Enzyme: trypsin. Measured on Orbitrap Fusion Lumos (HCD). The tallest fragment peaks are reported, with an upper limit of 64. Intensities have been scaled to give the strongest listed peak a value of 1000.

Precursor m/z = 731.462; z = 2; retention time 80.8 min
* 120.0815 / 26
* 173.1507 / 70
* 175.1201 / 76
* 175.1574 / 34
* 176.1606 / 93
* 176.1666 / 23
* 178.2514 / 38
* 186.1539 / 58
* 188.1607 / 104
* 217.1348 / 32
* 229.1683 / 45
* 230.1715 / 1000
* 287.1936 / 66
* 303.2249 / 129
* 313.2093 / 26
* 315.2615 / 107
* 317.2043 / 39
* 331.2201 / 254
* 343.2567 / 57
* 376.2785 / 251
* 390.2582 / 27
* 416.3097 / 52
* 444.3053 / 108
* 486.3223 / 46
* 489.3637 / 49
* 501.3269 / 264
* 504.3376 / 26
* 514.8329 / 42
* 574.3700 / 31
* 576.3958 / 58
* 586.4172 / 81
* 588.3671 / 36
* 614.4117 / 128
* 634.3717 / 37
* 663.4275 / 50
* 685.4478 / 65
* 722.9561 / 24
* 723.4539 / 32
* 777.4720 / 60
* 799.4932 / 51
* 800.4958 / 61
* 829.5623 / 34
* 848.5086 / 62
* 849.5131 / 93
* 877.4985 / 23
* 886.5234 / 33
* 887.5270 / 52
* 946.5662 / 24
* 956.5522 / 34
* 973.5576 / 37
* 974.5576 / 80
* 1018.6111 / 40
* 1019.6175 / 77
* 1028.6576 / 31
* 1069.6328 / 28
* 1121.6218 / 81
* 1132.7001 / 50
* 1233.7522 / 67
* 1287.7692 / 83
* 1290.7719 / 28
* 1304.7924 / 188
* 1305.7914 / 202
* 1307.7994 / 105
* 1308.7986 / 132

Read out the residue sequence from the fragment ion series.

With a charge of 2+, the precursor at m/z 731.462 amounts to 1460.909 Da as a neutral molecule.

y ladder, read from the C-terminal end, beginning with water plus a proton (19.018):
y1 376.2785: +357.2607 = K(+229.16)
y2 489.3637: +113.0852 = L/I
y3 576.3958: +87.0321 = S
y4 663.4275: +87.0317 = S
y5 777.4720: +114.0445 = N
y6 848.5086: +71.0366 = A
y8 1018.6111: +170.1025 = maybe A + V, or G + L/I; order not shown
Gap from the last y ion to MH+: 443.31 = maybe L/I + T, after taking off the terminal +229.16; order not shown

We read the b series from the N-terminus, starting from a proton (1.007):
b1 331.2201: +330.2128 = T with the terminal +229.16
b2 444.3053: +113.0852 = L/I
b3 501.3269: +57.0216 = G
b4 614.4117: +113.0848 = L/I
b5 685.4478: +71.0361 = A
b6 799.4932: +114.0454 = N
b7 886.5234: +87.0302 = S
b8 973.5576: +87.0342 = S
Mass difference, last b ion to MH+ minus H2O: 470.35 = maybe K(+229.16) + L/I; order not shown

The matched peptide is [TMT6plex]-TLGIANSSIK[TMT6plex], calculated mass 1460.897 Da. The ladders do not distinguish L from I.

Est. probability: 99%
Identified fragments: cleaved tag 230.1715, a1 303.2249, b1 331.2201, y1 376.2785, a2 416.3097, b2 444.3053, y2 489.3637, b3 501.3269, y3 576.3958, a4 586.4172, b4 614.4117, y4 663.4275, b5 685.4478, y5 777.4720, b6 799.4932, y6 848.5086, b7 886.5234, b8 973.5576, y8 1018.6111